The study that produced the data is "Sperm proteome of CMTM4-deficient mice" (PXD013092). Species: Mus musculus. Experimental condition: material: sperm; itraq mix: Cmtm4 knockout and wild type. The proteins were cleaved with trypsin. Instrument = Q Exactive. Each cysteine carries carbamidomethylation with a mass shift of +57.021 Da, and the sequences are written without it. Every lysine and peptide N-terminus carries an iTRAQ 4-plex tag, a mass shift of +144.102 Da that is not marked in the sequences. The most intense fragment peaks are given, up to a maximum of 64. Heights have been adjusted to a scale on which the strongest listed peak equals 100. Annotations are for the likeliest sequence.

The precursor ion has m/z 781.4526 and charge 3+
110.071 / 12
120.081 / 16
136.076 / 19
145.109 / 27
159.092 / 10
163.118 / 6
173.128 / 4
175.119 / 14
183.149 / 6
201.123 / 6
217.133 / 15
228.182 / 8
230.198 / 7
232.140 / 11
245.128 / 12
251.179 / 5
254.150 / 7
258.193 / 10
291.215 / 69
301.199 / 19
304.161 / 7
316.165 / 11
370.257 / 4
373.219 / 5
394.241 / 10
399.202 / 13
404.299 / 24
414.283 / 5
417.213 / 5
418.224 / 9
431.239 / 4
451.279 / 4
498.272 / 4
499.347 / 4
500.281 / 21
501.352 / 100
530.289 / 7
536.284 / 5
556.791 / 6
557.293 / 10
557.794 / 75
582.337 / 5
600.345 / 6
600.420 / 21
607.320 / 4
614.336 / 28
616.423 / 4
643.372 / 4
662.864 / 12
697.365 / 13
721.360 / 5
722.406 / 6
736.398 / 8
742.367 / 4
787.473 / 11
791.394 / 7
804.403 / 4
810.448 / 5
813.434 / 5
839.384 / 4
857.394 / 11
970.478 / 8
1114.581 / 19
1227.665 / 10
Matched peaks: [(291.215, "y1 +K"), (404.299, "y2 +L"), (501.352, "y3 +P"), (251.179, "y3^2+"), (600.420, "y4 +V"), (258.193, "b1 +I"), (418.224, "b2 +C"), (787.473, "b4 +PK"), (394.241, "b4^2+"), (500.281, "b6^2+ +PD"), (1114.581, "b7 +D"), (557.794, "b7^2+"), (1227.665, "b8 +L"), (614.336, "b8^2+"), (662.864, "b9^2+ +P"), (736.398, "b10^2+ +F"), (813.434, "b12-18^2+"), (230.198, "a1"), (173.128, "TV-28 internal"), (201.123, "TV internal"), (217.133, "PF-28 internal"), (245.128, "PF internal"), (316.165, "PFA internal"), (370.257, "PK internal"), (417.213, "PFAT internal"), (530.289, "CPK internal"), (582.337, "PKPD internal"), (697.365, "PKPDD internal"), (810.448, "PKPDDL internal"), (120.081, "imm(F)"), (145.109, "tag ion")]
Proposed sequence: ICPKPDDLPFATVVPLK [confident]
PTMs: only the fixed ones
Mass error: -3.6 ppm
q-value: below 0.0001
Organism: Mus musculus
Precursor neutral mass: 2341.336 Da
Residues whose order the peaks leave open: P3-K4, P5-D6, A11-V13